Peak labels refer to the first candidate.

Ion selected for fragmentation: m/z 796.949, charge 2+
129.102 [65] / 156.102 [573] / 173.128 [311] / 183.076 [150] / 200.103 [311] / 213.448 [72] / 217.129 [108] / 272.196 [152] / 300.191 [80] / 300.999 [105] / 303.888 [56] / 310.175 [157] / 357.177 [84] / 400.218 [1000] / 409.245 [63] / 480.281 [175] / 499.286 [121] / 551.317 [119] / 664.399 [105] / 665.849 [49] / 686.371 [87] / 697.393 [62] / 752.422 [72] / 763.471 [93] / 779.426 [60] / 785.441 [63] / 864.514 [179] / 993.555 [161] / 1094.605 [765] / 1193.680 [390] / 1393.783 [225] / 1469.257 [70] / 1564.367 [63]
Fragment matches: 129.102 = y1-18 | 183.076 = b2-17 | 200.103 = b2 | 272.196 = int K[Lactyl]V-28 | 300.191 = int K[Lactyl]V | 310.175 = y2 | 400.218 = b3 | 409.245 = y3 | 480.281 = y4 | 499.286 = b4 | 551.317 = y5 | 664.399 = y6 | 697.393 = y12^2 | 752.422 = y13-18^2 | 763.471 = y7 | 864.514 = y8 | 993.555 = y9 | 1094.605 = y10 | 1193.680 = y11 | 1393.783 = y12
Possible peptides:
1. AQK[Lactyl]VTETVLAAVYK (probable, 90%)
Modifications: lactylation on K3; Elemental formula: C72H121N17O23; Explained intensity: 72%; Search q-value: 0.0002; Measured neutral mass: 1591.883 Da; Order taken from the database: A1-Q2, Y13-K14

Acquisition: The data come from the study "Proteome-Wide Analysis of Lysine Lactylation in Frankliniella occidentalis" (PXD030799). Species sampled: Frankliniella sp. BIOUG14947-G11. Digestion was done with trypsin. The instrument in this experiment was Q Exactive HF; ions were fragmented by HCD.